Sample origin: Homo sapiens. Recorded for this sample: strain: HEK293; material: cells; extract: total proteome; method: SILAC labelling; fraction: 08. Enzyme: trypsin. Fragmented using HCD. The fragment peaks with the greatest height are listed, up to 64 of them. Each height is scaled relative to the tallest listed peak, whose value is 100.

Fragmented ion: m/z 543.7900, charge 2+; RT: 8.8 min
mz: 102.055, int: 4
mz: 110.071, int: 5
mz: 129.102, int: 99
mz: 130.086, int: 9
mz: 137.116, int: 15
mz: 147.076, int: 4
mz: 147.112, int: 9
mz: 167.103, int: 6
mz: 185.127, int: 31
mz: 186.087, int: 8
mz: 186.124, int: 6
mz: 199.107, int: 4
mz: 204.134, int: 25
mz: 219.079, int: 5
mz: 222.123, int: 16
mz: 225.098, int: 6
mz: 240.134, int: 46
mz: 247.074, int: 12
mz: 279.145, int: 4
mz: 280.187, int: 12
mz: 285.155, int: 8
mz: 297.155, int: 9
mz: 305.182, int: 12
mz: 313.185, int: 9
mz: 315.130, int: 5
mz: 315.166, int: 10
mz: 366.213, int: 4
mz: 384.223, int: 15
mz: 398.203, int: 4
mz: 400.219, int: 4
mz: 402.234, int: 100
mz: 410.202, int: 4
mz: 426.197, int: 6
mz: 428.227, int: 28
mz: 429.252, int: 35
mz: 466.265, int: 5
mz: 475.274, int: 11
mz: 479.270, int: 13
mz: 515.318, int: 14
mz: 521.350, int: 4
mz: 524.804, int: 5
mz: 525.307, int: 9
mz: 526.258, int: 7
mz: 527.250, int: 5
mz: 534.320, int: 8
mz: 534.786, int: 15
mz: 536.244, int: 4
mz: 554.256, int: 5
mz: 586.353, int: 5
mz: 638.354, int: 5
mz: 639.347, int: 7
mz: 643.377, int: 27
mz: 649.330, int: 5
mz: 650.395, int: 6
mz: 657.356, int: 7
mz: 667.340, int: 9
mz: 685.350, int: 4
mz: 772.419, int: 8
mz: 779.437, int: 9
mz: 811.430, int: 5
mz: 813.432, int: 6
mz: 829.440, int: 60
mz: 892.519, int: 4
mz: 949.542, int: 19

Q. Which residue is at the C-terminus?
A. K, that is, lysine.

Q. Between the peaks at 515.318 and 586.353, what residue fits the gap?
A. The peaks are 71.035 apart, matching alanine (A) with residue mass 71.037.

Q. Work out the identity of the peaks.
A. 102.06 = a(1) | 129.10 = y(1)-H2O | 130.09 = y(1)-NH3 | 147.11 = y(1) | 185.13 = internal AL | 186.12 = y(2)-H2O | 199.11 = internal PT | 204.13 = y(2) | 240.13 = b(2)-H2O | 297.16 = b(3)-H2O | 305.18 = y(3) | 313.19 = y(7)-H2O(2+) | 315.13 = internal GEGA | 315.17 = b(3) | 384.22 = y(4)-H2O | 402.23 = y(4) | 426.20 = b(4)-H2O | 479.27 = y(10)(2+) | 515.32 = y(5) | 534.79 = precursor-H2O(2+) | 554.26 = b(6)-H2O | 586.35 = y(6) | 643.38 = y(7) | 657.36 = a(7) | 667.34 = b(7)-H2O | 685.35 = b(7) | 772.42 = y(8) | 811.43 = y(9)-H2O | 829.44 = y(9)

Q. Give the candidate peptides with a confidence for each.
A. EKGEGALPTGK, confident

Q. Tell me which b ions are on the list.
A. b3 and b7.